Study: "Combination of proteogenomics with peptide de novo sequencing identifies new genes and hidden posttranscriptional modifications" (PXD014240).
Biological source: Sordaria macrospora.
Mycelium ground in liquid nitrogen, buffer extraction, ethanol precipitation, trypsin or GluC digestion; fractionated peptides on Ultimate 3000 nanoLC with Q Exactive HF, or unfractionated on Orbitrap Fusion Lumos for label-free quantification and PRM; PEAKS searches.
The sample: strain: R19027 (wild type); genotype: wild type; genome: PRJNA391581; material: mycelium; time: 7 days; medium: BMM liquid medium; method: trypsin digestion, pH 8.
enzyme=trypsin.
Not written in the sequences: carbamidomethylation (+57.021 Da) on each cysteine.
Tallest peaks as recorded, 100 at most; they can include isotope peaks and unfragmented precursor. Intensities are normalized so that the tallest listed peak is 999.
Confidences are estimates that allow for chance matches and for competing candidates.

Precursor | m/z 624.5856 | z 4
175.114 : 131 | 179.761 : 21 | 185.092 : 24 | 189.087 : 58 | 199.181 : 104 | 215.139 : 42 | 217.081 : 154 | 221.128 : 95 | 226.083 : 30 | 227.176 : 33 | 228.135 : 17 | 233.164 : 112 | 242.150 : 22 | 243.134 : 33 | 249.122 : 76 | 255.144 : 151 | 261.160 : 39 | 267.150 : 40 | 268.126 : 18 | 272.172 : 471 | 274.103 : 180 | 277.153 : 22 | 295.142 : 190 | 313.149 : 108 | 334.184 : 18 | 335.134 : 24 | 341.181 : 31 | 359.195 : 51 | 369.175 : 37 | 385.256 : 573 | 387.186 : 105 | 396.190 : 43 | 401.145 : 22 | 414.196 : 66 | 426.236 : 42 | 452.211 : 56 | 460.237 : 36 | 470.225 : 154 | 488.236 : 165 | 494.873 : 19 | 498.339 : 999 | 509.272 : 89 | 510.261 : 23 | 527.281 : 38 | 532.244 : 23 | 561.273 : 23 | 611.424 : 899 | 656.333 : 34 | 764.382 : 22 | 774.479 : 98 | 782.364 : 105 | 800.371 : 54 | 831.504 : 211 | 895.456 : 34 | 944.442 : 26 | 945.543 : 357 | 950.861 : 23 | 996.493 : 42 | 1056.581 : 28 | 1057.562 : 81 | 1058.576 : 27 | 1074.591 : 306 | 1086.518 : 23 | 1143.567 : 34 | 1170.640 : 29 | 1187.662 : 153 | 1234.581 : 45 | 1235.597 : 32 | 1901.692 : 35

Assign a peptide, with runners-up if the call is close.
TDGLTPSQLTFFLENGYLIIPR 0.99

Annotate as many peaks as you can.
498.339: y4, 611.424: y5, 385.256: y3, 272.172: y2, 945.543: y8, 1074.591: y9, 831.504: y7, 295.142: int. FF, 274.103: b3, 488.236: b5, 470.225: b5-18, 217.081: b2, 1187.662: y10, 255.144: y2-17, 233.164: int. FL-28, 313.149: int. PSQ, 387.186: b4, 782.364: b8-18, 199.181: int. LI-28, 774.479: y6, 221.128: int. TF-28, 509.272: int. LTFF, 1057.562: y9-17, 249.122: int. TF, 414.196: int. TPSQ, 189.087: a2, 800.371: b8, 396.190: int. TFF, 426.236: int. PSQL, 996.493: b10-18, 215.139: int. LT, 267.150: int. FF-28, 261.160: int. FL, 527.281: int. PSQLT, 369.175: b4-18, 460.237: a5, 895.456: b9-18, 1143.567: b11-18, 227.176: int. LI, 243.134: int. LE, 1170.640: y10-17, 1056.581: y9-18, 185.092: int. PS, 335.134: int. NGY, 277.153: int. YL, 242.150: int. QL

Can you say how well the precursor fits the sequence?
From the calculated m/z, 624.5850, an error of +1.0 ppm follows.

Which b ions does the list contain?
b2, b3, b4, b5 and b8.